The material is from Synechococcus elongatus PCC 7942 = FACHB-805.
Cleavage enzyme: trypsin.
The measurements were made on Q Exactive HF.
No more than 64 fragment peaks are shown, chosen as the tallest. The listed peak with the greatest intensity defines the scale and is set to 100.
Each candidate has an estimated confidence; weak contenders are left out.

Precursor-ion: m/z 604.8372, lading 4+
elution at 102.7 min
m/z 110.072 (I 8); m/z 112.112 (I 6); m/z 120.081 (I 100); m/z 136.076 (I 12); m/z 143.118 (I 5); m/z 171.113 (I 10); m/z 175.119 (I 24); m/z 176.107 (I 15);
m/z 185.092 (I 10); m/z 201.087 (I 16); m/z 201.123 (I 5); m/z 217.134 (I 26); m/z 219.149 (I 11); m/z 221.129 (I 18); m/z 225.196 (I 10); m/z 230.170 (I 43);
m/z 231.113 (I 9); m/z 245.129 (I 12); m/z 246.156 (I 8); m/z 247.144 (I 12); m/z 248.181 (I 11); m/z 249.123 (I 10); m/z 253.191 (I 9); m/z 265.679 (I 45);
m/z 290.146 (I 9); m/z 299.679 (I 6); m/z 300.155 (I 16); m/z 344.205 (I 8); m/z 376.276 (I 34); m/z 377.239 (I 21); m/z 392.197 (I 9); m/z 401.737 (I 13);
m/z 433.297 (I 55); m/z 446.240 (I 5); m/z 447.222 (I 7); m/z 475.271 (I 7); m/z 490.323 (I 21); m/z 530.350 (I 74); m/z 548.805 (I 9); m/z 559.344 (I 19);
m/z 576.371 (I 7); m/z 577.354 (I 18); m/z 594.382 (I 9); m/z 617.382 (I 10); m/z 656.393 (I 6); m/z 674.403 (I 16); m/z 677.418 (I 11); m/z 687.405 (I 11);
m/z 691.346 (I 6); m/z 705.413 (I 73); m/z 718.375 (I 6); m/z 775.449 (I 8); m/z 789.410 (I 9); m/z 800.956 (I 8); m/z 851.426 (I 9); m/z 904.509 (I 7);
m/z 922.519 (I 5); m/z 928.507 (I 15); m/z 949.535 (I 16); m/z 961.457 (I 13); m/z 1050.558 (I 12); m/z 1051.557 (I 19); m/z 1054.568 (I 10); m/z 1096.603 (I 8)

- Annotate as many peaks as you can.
  376.28 is y1, 433.30 is y2, 530.35 is y3, 265.68 is y3^2, 617.38 is y4, 674.40 is y5, 775.45 is y6, 922.52 is y7, 377.24 is b1, 490.32 is b2, 577.35 is b3, 705.41 is b4, 949.54 is b6, 1096.60 is b7, 656.39 is y5-18, 904.51 is y7-18, 559.34 is b3-18, 687.41 is b4-18, 677.42 is a4, 143.12 is internal VA-28, 171.11 is internal VA, 185.09 is internal SP, 201.09 is internal AE, 201.12 is internal LS, 217.13 is internal PF-28, 219.15 is internal FV-28, 221.13 is internal FT-28, 231.11 is internal FT-18, 245.13 is internal PF, 247.14 is internal FV, 249.12 is internal FT, 300.16 is internal VAE, 392.20 is internal PFF, 447.22 is internal FVAE, 691.35 is internal PFFVAE, 120.08 is Imm-F, 230.17 is cleaved tag

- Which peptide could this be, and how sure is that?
  [+229.1629]-FLSQPFFVAEVFTGSPGK[+229.1629]
ID confidence: 99%

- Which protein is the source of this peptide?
  ATP synthase subunit beta (atpD, Q31KS4), residues 420 to 437.

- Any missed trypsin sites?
  Count: 0.

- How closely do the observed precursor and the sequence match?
  Since the calculated m/z is 604.8384, the error works out to -2.0 ppm.

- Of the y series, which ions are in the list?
  y1, y2, y3, y4, y5, y6 and y7.